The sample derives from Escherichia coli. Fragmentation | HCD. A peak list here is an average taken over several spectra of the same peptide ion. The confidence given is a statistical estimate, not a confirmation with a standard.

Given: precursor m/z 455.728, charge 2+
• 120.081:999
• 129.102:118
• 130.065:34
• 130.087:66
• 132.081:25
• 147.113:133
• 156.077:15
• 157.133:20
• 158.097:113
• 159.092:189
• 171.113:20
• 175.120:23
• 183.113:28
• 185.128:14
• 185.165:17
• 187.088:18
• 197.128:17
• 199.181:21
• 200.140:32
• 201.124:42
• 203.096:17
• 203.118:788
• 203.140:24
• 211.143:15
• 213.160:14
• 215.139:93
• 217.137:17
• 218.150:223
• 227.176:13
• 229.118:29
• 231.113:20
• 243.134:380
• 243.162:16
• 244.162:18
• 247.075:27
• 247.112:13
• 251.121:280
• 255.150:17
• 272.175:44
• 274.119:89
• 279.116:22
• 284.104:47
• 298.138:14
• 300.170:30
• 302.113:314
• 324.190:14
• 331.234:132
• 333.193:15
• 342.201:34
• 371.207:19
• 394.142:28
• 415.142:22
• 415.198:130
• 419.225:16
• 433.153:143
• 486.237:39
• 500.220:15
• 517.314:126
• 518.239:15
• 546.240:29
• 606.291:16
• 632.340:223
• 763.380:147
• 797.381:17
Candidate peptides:
  FMDWLAK (confidence 99%)
Elemental formula: C44H63N9O10S; Calculated mass: 909.4419 Da; Explained intensity: 64%; Bonds covered: 6 of 6; Source protein: Formate acetyltransferase 1 (pflB, P09373); Position in protein: 483-489; Stretches of unproven order: none
Identified fragments:
120.081,immonium F
302.113,internal DW
251.121,a2
218.150,y2
632.340,y5
159.092,immonium W
763.380,y6
433.153,internal MDW
147.113,y1
331.234,y3
415.198,internal DWL
517.314,y4
129.102,y1-18
274.119,internal DW-28
130.087,y1-17
272.175,internal WL-28
201.124,y2-17
486.237,internal DWLA
200.140,y2-18
300.170,internal WL
546.240,internal MDWL
394.142,b3
247.075,internal MD
279.116,b2
157.133,internal LA-28
371.207,internal WLA
185.128,internal LA